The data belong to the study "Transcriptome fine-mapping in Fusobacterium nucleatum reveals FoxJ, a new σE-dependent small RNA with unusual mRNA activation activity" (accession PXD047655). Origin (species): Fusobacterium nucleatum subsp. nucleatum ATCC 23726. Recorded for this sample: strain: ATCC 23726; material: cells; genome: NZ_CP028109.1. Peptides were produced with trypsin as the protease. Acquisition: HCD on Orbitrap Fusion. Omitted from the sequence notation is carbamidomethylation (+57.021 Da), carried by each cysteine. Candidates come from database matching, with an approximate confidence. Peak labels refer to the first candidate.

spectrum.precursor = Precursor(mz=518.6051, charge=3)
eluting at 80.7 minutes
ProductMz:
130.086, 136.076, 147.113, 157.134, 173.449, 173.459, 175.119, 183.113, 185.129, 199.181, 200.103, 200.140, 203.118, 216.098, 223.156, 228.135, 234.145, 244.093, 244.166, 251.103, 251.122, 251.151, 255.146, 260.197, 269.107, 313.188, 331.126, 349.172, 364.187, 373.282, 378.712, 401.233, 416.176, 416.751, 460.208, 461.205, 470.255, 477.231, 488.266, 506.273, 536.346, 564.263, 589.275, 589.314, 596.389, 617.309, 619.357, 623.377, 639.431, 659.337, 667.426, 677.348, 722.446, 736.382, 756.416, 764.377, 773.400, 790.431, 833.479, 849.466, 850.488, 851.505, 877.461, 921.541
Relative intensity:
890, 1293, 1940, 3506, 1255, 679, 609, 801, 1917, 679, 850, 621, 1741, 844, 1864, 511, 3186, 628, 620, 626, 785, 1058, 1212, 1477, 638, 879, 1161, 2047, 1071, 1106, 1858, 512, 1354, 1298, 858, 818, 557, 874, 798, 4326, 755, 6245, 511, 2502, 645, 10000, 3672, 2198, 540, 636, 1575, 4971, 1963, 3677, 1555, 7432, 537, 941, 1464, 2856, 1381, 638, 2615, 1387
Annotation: 147.11 y1; 234.15 y2; 349.17 y3; 477.23 y4; 564.26 y5; 677.35 y6; 790.43 y7; 401.23 b3; 488.27 b4; 617.31 b5; 764.38 b6; 877.46 b7; 130.09 y1-NH3; 460.21 y4-NH3; 659.34 y6-H2O; 773.40 y7-NH3; 470.26 b4-H2O; 589.31 a5; 736.38 a6; 849.47 a7; 216.10 int(SQ); 244.09 int(QD); 331.13 int(SQD); 461.21 int(LMSE)
Ranked matches:
- RLMSEFLLSQDSK, probability 0.99
Modifications: none
Calculated mass: 1552.7919 Da
Matched intensity: 52%
Cleavages seen: 10 of 12
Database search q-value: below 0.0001
Taxon: Fusobacterium nucleatum
Measured neutral mass: 1552.793 Da
Order taken from the database: R1-M3
Probably co-isolated: FMHISFPR/2 at m/z 517.77, with 175.12 y1; 416.18 b3; 506.27 y4; 619.36 y5; 756.42 y6